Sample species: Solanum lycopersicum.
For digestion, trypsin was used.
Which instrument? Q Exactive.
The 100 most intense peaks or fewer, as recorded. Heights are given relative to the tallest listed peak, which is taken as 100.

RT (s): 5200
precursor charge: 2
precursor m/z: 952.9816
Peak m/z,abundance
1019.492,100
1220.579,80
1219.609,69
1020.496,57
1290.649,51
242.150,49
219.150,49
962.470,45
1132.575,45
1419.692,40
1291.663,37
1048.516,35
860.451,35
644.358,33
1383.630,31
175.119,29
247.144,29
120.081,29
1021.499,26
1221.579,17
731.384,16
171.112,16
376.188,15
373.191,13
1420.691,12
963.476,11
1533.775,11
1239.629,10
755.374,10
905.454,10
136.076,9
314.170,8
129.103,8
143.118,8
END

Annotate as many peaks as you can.
a2 (143.118); b2 (171.112); y1 (175.119); b3 (242.150); internal LEA (314.170); b4 (373.191); y5 (644.358); y6 (731.384); b8-18 (755.374); y8 (905.454); y9 (962.470); y9 isotope (963.476); y10 (1019.492); y10 isotope (1020.496); y10 2nd isotope (1021.499); y11 (1132.575); y12 (1219.609); y13 (1290.649); y13 isotope (1291.663); y14 (1419.692); y14 isotope (1420.691)

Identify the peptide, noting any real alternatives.
GIAMLEASLGGSSSPLQMR (0.99)
Likely interfering peptide: FVEFYGDGMGELSLADR/2 at m/z 953.44, with b2 (247.144); b3 (376.188); y8 (860.451); y10 (1048.516); y13 (1383.630)